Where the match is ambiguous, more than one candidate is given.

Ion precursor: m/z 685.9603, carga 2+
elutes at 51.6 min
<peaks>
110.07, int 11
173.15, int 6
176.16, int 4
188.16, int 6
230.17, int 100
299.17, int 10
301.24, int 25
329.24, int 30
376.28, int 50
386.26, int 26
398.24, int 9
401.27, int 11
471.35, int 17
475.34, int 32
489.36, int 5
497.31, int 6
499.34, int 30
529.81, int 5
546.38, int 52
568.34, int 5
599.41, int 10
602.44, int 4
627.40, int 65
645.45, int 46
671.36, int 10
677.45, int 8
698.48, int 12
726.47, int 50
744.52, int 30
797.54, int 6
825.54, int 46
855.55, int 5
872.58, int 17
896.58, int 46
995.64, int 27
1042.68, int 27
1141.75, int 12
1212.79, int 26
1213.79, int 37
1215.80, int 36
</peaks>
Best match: [TMT6plex]-VGLQVVAVK[TMT6plex] 99%
Formula: C58[13C]8H117N13[15N]2O15 | Precursor error: -0.2 ppm | Matched intensity: 81% | Bonds covered: 8 of 8 | From protein: 60 kDa heat shock protein, mitochondrial (Hspd1, P63038) | Location: 293-301 | Measured neutral mass: 1369.906 Da | Stretches of unproven order: none
Marked peaks: 376.28 y1; 475.34 y2; 546.38 y3; 645.45 y4; 744.52 y5; 872.58 y6; 1042.68 y8; 329.24 b1; 386.26 b2; 499.34 b3; 627.40 b4; 726.47 b5; 825.54 b6; 896.58 b7; 995.64 b8; 855.55 y6-17; 301.24 a1; 471.35 a3; 599.41 a4; 698.48 a5; 797.54 a6; 677.45 precursor-17^2; 299.17 int. GLQ; 398.24 int. GLQV; 230.17 cleaved tag

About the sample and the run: Species: Mus musculus. The sample: strain: C57BL/6N; sex: male and female mixed in TMT set. Proteins were proteolysed with trypsin. Fragmentation: HCD; instrument: Orbitrap Exploris 240.